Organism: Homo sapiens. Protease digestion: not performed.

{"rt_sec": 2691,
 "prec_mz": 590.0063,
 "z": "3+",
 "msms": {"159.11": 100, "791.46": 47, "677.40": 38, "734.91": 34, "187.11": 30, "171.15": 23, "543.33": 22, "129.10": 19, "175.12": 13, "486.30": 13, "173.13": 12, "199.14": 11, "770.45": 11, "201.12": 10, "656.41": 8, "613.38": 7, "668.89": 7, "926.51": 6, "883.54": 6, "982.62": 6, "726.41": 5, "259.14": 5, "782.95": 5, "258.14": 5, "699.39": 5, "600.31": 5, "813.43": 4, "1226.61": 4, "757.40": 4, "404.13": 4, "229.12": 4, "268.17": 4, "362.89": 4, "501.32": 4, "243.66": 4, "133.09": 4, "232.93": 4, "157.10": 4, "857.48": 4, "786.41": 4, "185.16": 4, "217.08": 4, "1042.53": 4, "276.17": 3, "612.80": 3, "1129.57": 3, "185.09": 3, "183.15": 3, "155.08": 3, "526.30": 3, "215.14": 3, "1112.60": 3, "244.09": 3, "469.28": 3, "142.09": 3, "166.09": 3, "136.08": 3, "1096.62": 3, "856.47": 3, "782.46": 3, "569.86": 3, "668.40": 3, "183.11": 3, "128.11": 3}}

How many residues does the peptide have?
Number of residues: 16.

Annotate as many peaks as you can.
175.12 (y1), 276.17 (y2), 486.30 (y4), 243.66 (y4++), 543.33 (y5), 656.41 (y6), 770.45 (y7), 883.54 (y8), 569.86 (y10++), 677.40 (y12++), 734.91 (y13++), 791.46 (y14++), 187.11 (b2), 786.41 (b7), 1112.60 (b10), 259.14 (y2-NH3), 469.28 (y4-NH3), 526.30 (y5-NH3), 668.40 (y12-H2O++), 668.89 (y12-NH3++), 726.41 (y13-NH3++), 782.46 (y14-H2O++), 782.95 (y14-NH3++), 159.11 (a2), 155.08 (internal GP), 201.12 (internal ID-CO), 215.14 (internal IT), 229.12 (internal ID), 244.09 (internal DQ), 268.17 (internal LGP)

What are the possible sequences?
SVIDQSRVLNLGPITR, 0.99